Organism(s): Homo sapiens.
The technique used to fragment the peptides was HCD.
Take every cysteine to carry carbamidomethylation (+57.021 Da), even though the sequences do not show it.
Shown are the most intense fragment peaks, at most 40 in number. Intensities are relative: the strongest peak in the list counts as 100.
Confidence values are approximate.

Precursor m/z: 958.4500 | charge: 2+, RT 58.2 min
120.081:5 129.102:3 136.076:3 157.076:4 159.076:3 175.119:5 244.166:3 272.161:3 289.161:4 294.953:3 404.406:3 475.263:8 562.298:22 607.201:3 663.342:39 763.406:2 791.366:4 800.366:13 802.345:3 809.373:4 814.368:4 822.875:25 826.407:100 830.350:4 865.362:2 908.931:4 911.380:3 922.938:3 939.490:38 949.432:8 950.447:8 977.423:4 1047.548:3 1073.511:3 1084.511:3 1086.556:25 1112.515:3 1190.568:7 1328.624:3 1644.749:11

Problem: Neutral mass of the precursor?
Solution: From (m/z − 1.00728) × 2 we get 1914.885 Da.

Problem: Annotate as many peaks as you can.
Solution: y1 +R 175.119 | y2 +N 289.161 | y4 +SV 475.263 | y5 +S 562.298 | y6 +T 663.342 | y7 +Y 826.407 | y8 +I 939.490 | y9 +F 1086.556 | y15 2+ 908.931 | b7 830.350 | b8 +F 977.423 | y7-NH3 809.373 | F immonium 120.081 | Y immonium 136.076

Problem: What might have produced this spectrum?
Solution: (ac)-GLWVGDCFIYTSSVNR
Probability: 0.99
Other candidates: none

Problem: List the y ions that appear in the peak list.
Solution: y1, y2, y4, y5, y6, y7, y8, y9 and y15.